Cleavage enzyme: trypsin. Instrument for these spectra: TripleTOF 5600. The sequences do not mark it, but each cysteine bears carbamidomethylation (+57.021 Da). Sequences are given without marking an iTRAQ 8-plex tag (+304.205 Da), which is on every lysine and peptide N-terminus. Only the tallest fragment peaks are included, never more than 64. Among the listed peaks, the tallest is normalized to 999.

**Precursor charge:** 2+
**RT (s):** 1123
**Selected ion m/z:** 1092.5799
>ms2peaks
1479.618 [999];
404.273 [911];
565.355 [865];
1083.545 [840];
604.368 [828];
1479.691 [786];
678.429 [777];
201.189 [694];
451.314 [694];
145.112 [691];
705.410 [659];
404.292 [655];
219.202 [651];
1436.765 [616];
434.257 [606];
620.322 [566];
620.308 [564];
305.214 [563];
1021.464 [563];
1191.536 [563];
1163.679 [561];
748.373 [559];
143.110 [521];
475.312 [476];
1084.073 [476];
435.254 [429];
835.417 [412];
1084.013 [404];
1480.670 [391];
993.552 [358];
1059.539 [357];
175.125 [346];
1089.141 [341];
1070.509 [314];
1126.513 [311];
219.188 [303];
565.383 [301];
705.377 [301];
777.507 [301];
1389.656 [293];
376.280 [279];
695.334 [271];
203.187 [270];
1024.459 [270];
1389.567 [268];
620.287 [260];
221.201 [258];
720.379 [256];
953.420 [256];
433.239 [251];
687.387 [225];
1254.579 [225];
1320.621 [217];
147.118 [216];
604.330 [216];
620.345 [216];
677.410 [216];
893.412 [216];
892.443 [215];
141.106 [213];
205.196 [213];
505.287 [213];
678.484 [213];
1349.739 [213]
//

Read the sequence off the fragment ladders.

The precursor, m/z 1092.5799 with charge state 2+, has neutral mass 2183.145 Da.

y ladder (C-terminus first), start = water + proton (19.018):
y1 451.314: +432.296 = K(+304.21)
y2 565.355: +114.041 = N
y3 678.429: +113.074 = L/I
y4 777.507: +99.078 = V
y(n) 1163.679: +386.172 = an unassigned stretch
y(n) 1349.739: +186.060 = tentatively W, or A + D, or E + G, order unknown
y(n) 1436.765: +87.026 = S
Subtracting the last y ion from MH+: 747.39 = an unassigned stretch

From a start of one proton (1.007), the b ions read from the N-terminal end:
b1 434.257: +433.250 = E with the terminal +304.21
b2 505.287: +71.030 = A
b3 620.322: +115.035 = D
b4 748.373: +128.051 = Q
b5 835.417: +87.044 = S
b6 892.443: +57.026 = G
b(n) 1320.621: +428.178 = an unassigned stretch

Across the two ladders, b 892.443 to the complement of y 1163.679: 129.04 = E
Across the two ladders, b 1320.621 to the complement of y 1163.679: 299.14 = an unassigned stretch
Across the two ladders, b 1320.621 to the complement of y 777.507: 87.03 = S

The steps fix EADQSGE[gap 299.14]SVLNK, where a mass stands for residues that they leave open. Read L as L or I.

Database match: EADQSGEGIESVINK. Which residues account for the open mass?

The gap of 299.14 is GIE, calculated 299.148.
The peptide's calculated mass is 2183.153 Da.

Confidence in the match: 0.99
Annotation: {"565.355": "y2", "678.429": "y3", "451.314": "y1", "1436.765": "y11", "434.257": "b1", "620.322": "b3", "1021.464": "b7", "1163.679": "y8", "748.373": "b4", "1084.073": "precursor-17^2", "835.417": "b5", "777.507": "y4", "1389.656": "b11-18", "720.379": "a4", "1320.621": "b10", "892.443": "b6", "505.287": "b2", "1349.739": "y10"}